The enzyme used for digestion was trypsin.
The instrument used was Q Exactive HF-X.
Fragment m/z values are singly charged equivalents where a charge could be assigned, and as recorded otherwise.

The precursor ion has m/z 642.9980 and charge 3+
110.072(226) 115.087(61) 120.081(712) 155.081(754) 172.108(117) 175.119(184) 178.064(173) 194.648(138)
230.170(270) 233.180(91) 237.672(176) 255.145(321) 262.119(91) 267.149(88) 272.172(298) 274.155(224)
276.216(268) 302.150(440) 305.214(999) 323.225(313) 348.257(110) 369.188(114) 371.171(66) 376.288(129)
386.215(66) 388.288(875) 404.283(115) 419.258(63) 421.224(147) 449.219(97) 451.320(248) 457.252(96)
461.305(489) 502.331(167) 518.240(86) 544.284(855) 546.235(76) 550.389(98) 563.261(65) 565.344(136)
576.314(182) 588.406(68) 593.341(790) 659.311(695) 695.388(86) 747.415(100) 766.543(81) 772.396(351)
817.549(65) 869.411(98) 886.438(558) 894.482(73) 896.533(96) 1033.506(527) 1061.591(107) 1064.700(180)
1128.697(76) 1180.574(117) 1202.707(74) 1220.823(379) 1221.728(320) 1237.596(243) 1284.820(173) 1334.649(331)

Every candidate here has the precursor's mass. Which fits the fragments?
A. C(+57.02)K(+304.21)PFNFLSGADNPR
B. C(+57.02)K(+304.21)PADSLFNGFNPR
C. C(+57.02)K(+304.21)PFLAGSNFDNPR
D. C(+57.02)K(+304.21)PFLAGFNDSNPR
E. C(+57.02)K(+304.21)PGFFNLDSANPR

C(+57.02)K(+304.21)PGFFNLDSANPR, listed as E. Compare the matched b and y ions: 6 for A, 7 for B, 6 for C, 6 for D and 15 for E.

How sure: 0.99
Labelled peaks:
y1: 175.119
y2: 272.172
y3: 386.215
y4: 457.252
y5: 544.284
y6: 659.311
y7: 772.396
y8: 886.438
y9: 1033.506
y10: 1180.574
y11: 1237.596
y12: 1334.649
b2: 593.341
b4: 747.415
b5: 894.482
y2-NH3: 255.145
y3-NH3: 369.188
y8-NH3: 869.411
b2-NH3: 576.314
a2: 565.344
int(PG): 155.081
int(FN): 262.119
int(PGF): 302.150
int(PGFF): 449.219
int(PGFFN): 563.261
Imm-F: 120.081
cleaved tag: 305.214